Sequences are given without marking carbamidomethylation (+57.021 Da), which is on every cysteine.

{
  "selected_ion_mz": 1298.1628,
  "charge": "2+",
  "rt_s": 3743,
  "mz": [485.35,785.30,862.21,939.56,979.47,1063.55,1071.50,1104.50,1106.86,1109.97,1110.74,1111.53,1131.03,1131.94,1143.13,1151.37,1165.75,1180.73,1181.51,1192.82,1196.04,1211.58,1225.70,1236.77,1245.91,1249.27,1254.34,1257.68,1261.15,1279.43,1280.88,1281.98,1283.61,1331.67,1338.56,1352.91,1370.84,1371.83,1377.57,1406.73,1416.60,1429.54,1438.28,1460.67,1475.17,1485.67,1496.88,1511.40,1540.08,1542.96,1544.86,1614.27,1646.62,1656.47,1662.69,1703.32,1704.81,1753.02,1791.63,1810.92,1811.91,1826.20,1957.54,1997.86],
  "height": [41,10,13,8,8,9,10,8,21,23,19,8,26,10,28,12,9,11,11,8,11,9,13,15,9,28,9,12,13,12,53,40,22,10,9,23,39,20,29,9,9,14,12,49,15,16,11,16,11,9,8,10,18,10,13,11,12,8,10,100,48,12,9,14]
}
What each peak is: 485.35 is y5 | 785.30 is b8 | 939.56 is y9 | 1225.70 is b12 | 1257.68 is y12 | 1338.56 is b13 | 1370.84 is y13 | 1371.83 is y13 13C | 1485.67 is b14 | 1810.92 is y17 | 1811.91 is y17 13C | 1997.86 is b19
Interpretation: AEALDDGLPEDVLFGNLDLLPPSGK
Est. probability: 0.90
Calculated mass: 2594.3116 Da; Precursor mass error: -0.2 ppm; Explained intensity: 29%; Bonds covered: 7 of 24

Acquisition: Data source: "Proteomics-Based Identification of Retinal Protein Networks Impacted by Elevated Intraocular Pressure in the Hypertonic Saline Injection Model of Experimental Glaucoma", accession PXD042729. Source organism: Rattus norvegicus. The digest was prepared with trypsin. The peptides were measured on LTQ Orbitrap Velos. Fragments were measured at unit resolution, so match them within 0.5 m/z.